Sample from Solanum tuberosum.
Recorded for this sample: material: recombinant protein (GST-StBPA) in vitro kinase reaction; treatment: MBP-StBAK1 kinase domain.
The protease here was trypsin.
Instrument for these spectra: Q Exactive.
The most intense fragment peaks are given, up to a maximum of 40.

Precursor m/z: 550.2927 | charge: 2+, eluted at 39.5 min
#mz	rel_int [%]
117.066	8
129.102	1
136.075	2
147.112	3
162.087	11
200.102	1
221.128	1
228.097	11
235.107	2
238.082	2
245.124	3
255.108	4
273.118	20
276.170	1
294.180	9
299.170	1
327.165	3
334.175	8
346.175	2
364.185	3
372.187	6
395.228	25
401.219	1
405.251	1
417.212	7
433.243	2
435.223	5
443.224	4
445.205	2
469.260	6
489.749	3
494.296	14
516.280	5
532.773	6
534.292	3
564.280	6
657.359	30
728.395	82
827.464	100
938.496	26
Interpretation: (cam)-SQVAYVTFK
How sure: likely, 75%
Precursor neutral mass: 1098.571 Da
Annotation: 117.066 a1, 129.102 y1-H2O, 136.075 imm. Y, 147.112 y1, 235.107 internal AY, 245.124 a2, 255.108 b2-H2O, 273.118 b2, 276.170 y2-H2O, 294.180 y2, 299.170 internal QVA, 334.175 internal VAY, 346.175 internal YVT-H2O, 364.185 internal YVT, 372.187 b3, 395.228 y3, 433.243 internal VAYV, 435.223 internal AYVT, 443.224 b4, 469.260 y8-H2O++, 494.296 y4, 657.359 y5, 728.395 y6, 827.464 y7, 938.496 y8-NH3